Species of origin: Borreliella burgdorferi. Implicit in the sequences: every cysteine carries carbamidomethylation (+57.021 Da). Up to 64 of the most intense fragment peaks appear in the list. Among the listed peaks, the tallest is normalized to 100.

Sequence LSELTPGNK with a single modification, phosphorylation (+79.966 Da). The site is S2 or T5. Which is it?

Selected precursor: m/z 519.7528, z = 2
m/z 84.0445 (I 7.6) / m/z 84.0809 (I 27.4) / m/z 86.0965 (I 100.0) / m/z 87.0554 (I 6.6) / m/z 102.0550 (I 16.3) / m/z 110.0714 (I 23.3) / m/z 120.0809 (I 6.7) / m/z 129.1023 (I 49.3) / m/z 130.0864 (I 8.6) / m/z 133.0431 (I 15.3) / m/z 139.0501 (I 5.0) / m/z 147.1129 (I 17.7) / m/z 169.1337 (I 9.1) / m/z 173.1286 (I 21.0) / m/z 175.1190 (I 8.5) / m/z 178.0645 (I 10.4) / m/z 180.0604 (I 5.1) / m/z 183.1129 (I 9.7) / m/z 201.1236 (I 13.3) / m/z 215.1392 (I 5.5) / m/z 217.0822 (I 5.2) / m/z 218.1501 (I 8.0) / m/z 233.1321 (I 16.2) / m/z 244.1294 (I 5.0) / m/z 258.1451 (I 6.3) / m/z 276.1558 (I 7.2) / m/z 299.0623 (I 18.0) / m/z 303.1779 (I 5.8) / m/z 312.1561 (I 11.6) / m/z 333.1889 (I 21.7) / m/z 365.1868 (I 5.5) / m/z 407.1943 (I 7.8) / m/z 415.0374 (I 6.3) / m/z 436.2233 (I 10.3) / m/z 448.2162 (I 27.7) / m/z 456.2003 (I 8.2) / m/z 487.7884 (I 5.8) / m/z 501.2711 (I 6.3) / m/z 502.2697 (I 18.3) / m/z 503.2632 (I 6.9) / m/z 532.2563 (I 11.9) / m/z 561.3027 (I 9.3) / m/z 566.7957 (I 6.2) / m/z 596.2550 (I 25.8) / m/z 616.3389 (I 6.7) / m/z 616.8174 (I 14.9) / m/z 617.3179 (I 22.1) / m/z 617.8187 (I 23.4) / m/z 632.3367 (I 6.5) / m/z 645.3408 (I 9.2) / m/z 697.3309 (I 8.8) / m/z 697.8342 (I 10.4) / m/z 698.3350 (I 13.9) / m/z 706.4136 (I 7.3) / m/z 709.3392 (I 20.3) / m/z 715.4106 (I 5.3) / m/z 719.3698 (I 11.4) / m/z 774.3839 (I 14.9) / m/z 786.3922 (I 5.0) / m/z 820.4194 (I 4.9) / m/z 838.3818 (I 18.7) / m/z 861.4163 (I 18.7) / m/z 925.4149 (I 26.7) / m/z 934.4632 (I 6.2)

The modification is assigned to T5: LSELT[+79.9663]PGNK. T5 accounts for y5 at 596.2550, y6 at 709.3392 and y7 at 838.3818, which S2 cannot do.

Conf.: firm
Annotated peaks: {"imm(E-18)": 84.0445, "imm(K-17)": 84.0809, "imm(L/I)": 86.0965, "imm(N)": 87.0554, "imm(E)": 102.0550, "y1-18": 129.1023, "y1-17": 130.0864, "y1": 147.1129, "a2": 173.1286, "b2-18": 183.1129, "b2": 201.1236, "y2-17": 244.1294, "b3-18": 312.1561, "y5": 596.2550, "y6": 709.3392, "y7": 838.3818, "y8": 925.4149}